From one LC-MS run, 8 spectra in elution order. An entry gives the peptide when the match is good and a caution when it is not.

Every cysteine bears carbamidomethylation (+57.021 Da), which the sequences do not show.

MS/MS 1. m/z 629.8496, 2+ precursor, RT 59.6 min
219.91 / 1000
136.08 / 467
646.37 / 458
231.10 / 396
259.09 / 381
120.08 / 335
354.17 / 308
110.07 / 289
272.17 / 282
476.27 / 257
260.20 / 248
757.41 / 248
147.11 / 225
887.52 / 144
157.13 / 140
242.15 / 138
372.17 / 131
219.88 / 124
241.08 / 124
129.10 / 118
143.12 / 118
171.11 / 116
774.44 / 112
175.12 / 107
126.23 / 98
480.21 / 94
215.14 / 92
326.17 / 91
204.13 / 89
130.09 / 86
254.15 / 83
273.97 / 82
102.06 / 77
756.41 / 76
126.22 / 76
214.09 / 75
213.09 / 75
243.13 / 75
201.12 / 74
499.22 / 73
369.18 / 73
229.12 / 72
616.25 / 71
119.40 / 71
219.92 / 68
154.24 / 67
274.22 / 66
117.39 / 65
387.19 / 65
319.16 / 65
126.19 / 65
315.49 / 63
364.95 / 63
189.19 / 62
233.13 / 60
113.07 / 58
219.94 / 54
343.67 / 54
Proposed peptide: EELLQGISEIK
Conf.: 99%
PTMs: none | Elemental formula: C55H95N13O20 | Bonds covered: 7 of 10 | Observed mass: 1257.685 Da
Peaks accounted for:
| m/z | ion |
|---|---|
| 646.37 | y6+ |
| 231.10 | a2+ |
| 259.09 | b2+ |
| 354.17 | b3-H2O+ |
| 476.27 | y4+ |
| 260.20 | y2+ |
| 757.41 | y7-NH3+ |
| 147.11 | y1+ |
| 887.52 | y8+ |
| 372.17 | b3+ |
| 241.08 | b2-H2O+ |
| 129.10 | y1-H2O+ |
| 774.44 | y7+ |
| 130.09 | y1-NH3+ |
| 102.06 | a1+ |

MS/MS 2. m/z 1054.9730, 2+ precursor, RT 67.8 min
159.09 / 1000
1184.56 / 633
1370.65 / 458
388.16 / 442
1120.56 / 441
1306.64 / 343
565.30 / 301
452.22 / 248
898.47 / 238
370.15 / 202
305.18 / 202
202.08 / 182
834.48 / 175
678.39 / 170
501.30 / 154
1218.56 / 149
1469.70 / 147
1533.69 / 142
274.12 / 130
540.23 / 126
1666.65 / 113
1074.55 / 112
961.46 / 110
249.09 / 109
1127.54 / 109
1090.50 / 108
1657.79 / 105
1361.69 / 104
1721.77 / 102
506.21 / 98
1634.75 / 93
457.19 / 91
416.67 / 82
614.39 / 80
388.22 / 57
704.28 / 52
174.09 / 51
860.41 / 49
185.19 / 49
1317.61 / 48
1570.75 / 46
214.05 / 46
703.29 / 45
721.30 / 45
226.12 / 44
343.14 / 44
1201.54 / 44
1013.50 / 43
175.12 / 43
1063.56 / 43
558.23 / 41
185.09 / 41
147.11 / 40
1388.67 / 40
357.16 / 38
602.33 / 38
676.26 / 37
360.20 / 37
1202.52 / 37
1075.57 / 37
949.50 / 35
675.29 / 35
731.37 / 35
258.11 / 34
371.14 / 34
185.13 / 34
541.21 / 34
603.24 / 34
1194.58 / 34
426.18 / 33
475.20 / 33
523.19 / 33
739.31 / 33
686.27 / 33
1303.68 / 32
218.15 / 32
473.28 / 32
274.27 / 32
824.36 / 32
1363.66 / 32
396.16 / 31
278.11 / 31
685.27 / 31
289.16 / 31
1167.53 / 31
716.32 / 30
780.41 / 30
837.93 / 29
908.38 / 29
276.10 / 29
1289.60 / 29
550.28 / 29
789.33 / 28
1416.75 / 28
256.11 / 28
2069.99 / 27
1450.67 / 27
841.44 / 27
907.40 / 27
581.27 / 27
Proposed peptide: NSWSTYWGNDGYILM[Oxidation]SAK
Conf.: 99%
PTMs: oxidation on M15 | Elemental formula: C95H133N23O30S | Bonds covered: 16 of 17 | Taxon: Drosophila melanogaster | Observed mass: 2107.931 Da
Peaks accounted for:
| m/z | ion |
|---|---|
| 159.09 | W immonium |
| 1184.56 | y11+ |
| 1370.65 | y12+ |
| 388.16 | b3+ |
| 1120.56 | y11-CH4SO+ |
| 1306.64 | y12-CH4SO+ |
| 565.30 | y5+ |
| 452.22 | y4+ |
| 898.47 | y8+ |
| 370.15 | b3-H2O+ |
| 305.18 | y3+ |
| 202.08 | b2+ |
| 834.48 | y8-CH4SO+ |
| 678.39 | y6+ |
| 501.30 | y5-CH4SO+ |
| 1533.69 | y13+ |
| 274.12 | internal-SW |
| 1127.54 | y10+ |
| 1657.79 | y15-CH4SO+ |
| 1721.77 | y15+ |
| 1634.75 | y14+ |
| 457.19 | b4-H2O+ |
| 614.39 | y6-CH4SO+ |
| 174.09 | a2+ |
| 1570.75 | y14-CH4SO+ |
| 721.30 | b6-H2O+ |
| 1013.50 | y9+ |
| 558.23 | b5-H2O+ |
| 147.11 | y1+ |
| 949.50 | y9-CH4SO+ |
| 371.14 | b3-NH3+ |
| 475.20 | b4+ |
| 739.31 | b6+ |
| 218.15 | y2+ |
| 1167.53 | y11-NH3+ |
| 256.11 | internal-SW-H2O |
| 841.44 | y7+ |
Looks chimeric with: TM[Oxidation]FLDTQHPQGEAGLEAVQETEEELANR/3 at m/z 1053.83, with y1+ 175.12, b2+ 249.09, y2+ 289.16, y3+ 360.20, b3+ 396.16, y4+ 473.28, y5+ 602.33, y6+ 731.37, y7+ 860.41, y8+ 961.46, y9+ 1090.50, y10+ 1218.56, y12+ 1388.67

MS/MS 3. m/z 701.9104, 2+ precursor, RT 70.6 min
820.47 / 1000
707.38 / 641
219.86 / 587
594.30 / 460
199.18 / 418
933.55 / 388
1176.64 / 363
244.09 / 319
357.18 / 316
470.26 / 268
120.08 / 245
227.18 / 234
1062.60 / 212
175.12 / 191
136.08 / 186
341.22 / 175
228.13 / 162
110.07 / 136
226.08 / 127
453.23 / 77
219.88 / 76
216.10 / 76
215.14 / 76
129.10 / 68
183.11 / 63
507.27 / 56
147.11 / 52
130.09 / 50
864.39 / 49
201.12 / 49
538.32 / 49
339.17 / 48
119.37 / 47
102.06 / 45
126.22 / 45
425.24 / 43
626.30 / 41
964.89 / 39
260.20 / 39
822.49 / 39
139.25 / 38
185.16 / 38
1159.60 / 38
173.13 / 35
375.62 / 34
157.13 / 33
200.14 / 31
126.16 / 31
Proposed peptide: LLNEILLSNFAR
Conf.: 99%
PTMs: none | Elemental formula: C64H107N17O18 | Bonds covered: 7 of 11 | Observed mass: 1401.806 Da
Peaks accounted for:
| m/z | ion |
|---|---|
| 820.47 | y7+ |
| 707.38 | y6+ |
| 594.30 | y5+ |
| 199.18 | a2+ |
| 933.55 | y8+ |
| 1176.64 | y10+ |
| 244.09 | internal-NE |
| 357.18 | internal-LNE |
| 470.26 | b4+ |
| 120.08 | F immonium |
| 227.18 | b2+ |
| 1062.60 | y9+ |
| 175.12 | y1+ |
| 341.22 | b3+ |
| 228.13 | internal-LN |
| 226.08 | internal-NE-H2O |
| 453.23 | b4-NH3+ |
| 216.10 | internal-NE-CO |
| 183.11 | internal-LS-H2O |
| 201.12 | internal-LS |
| 339.17 | internal-LNE-H2O |
| 102.06 | E immonium |
| 173.13 | internal-LS-CO |
| 200.14 | internal-LN-CO |

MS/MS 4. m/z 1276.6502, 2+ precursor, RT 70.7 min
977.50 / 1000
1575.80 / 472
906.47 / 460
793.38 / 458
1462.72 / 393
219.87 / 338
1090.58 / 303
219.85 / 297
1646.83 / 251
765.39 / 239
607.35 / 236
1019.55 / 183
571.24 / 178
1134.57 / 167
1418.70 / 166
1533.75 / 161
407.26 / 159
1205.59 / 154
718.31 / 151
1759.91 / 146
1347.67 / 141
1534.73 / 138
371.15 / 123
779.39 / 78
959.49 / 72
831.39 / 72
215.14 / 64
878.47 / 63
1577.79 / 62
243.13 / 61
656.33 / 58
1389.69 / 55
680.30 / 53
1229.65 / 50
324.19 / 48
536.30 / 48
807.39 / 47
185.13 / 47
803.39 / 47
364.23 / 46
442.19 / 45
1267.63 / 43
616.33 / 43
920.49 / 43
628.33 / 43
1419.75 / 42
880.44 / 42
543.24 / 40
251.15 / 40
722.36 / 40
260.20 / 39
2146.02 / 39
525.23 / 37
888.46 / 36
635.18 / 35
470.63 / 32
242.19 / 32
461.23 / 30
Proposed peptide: LAQDDLHIIDNVDIPTGDAEFLK
Conf.: 99%
PTMs: none | Elemental formula: C113H178N28O39 | Bonds covered: 15 of 22 | Taxon: Drosophila melanogaster | Observed mass: 2551.286 Da
Peaks accounted for:
| m/z | ion |
|---|---|
| 977.50 | y9+ |
| 1575.80 | b14+ |
| 906.47 | b8+ |
| 793.38 | b7+ |
| 1462.72 | b13+ |
| 1090.58 | y10+ |
| 1646.83 | y15+ |
| 607.35 | y5+ |
| 1019.55 | b9+ |
| 571.24 | internal-PTGDAE |
| 1134.57 | b10+ |
| 1418.70 | y13+ |
| 1533.75 | y14+ |
| 407.26 | y3+ |
| 1759.91 | y16+ |
| 371.15 | internal-PTGD |
| 779.39 | y7+ |
| 878.47 | a8+ |
| 656.33 | b6+ |
| 536.30 | y4+ |
| 185.13 | b2+ |
| 364.23 | internal-LHI |
| 442.19 | internal-PTGDA |
| 628.33 | a6+ |
| 880.44 | y8+ |
| 543.24 | b5+ |
| 251.15 | internal-LH |
| 260.20 | y2+ |
| 2146.02 | b20+ |
| 525.23 | b5-H2O+ |
| 888.46 | b8-H2O+ |
| 242.19 | y2-H2O+ |

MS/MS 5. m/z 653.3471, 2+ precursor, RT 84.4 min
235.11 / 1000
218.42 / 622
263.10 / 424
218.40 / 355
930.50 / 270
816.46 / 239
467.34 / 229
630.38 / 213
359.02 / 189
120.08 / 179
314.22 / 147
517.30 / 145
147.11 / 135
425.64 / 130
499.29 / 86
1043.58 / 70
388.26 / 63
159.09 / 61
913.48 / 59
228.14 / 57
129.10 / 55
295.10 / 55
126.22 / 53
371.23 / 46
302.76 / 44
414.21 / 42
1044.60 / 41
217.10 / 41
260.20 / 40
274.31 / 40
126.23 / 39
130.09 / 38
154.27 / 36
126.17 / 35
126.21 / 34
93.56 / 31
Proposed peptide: DFLNWLEQLK
Conf.: 99%
PTMs: none | Elemental formula: C62H92N14O17 | Bonds covered: 8 of 9 | Taxon: Drosophila melanogaster | Observed mass: 1304.680 Da
Peaks accounted for:
| m/z | ion |
|---|---|
| 235.11 | a2+ |
| 263.10 | b2+ |
| 930.50 | y7+ |
| 816.46 | y6+ |
| 630.38 | y5+ |
| 120.08 | F immonium |
| 517.30 | y4+ |
| 147.11 | y1+ |
| 499.29 | y4-H2O+ |
| 1043.58 | y8+ |
| 388.26 | y3+ |
| 159.09 | W immonium |
| 913.48 | y7-NH3+ |
| 228.14 | internal-LN |
| 129.10 | y1-H2O+ |
| 371.23 | y3-NH3+ |
| 414.21 | internal-LNW |
| 260.20 | y2+ |
| 130.09 | y1-NH3+ |

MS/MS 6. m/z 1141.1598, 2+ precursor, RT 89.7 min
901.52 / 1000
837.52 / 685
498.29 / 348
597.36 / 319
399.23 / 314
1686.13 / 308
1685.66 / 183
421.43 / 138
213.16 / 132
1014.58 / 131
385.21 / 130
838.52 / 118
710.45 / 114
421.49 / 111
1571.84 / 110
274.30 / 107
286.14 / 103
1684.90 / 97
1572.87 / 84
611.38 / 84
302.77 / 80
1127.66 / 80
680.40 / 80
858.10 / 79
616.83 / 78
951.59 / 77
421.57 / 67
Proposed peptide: IVVDAVLSLDELLPLNM[Oxidation]IGIK
Conf.: 90%
PTMs: oxidation on M17 | Elemental formula: C104H181N23O31S | Bonds covered: 7 of 20 | Taxon: Drosophila melanogaster | Observed mass: 2280.305 Da
Peaks accounted for:
| m/z | ion |
|---|---|
| 901.52 | y8+ |
| 498.29 | b5+ |
| 597.36 | b6+ |
| 399.23 | internal-DAVL |
| 213.16 | b2+ |
| 1014.58 | y9+ |
| 385.21 | internal-VVDA |
| 710.45 | b7+ |
| 1571.84 | y14+ |
| 286.14 | internal-VDA |
| 1127.66 | y10+ |

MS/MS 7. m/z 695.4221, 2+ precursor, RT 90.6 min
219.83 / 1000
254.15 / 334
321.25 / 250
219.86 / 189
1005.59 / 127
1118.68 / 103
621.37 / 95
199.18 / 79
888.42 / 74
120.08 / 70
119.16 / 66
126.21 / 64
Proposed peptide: ASLLASIIFVLDK
Conf.: 90%
PTMs: none | Elemental formula: C66H112N14O18 | Bonds covered: 3 of 12 | Observed mass: 1388.830 Da
Peaks accounted for:
| m/z | ion |
|---|---|
| 254.15 | b3-H2O+ |
| 1005.59 | y9+ |
| 1118.68 | y10+ |
| 621.37 | y5+ |
| 120.08 | F immonium |

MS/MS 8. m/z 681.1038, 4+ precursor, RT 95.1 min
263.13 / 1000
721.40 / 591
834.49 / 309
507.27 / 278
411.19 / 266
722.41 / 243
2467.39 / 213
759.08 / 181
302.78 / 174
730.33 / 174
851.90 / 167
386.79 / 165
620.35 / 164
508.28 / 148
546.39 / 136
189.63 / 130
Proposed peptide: ELDAMLGEASGPINFTQLLTLFANR
Conf.: 60%
Other contenders: none of these 40%
Observed mass: 2720.386 Da
Peaks accounted for:
| m/z | ion |
|---|---|
| 721.40 | y6+ |
| 834.49 | y7+ |
| 507.27 | y4+ |
| 411.19 | b4-H2O+ |
| 620.35 | y5+ |

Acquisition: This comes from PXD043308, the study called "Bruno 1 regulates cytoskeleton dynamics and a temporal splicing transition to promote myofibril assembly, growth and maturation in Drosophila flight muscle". The biological source of the sample is Drosophila melanogaster. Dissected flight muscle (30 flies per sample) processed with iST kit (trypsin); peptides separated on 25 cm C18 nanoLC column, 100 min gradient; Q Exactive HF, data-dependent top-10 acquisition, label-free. Recorded for this sample: material: flight muscle. Digestion was done with trypsin. Measured on Q Exactive HF (HCD).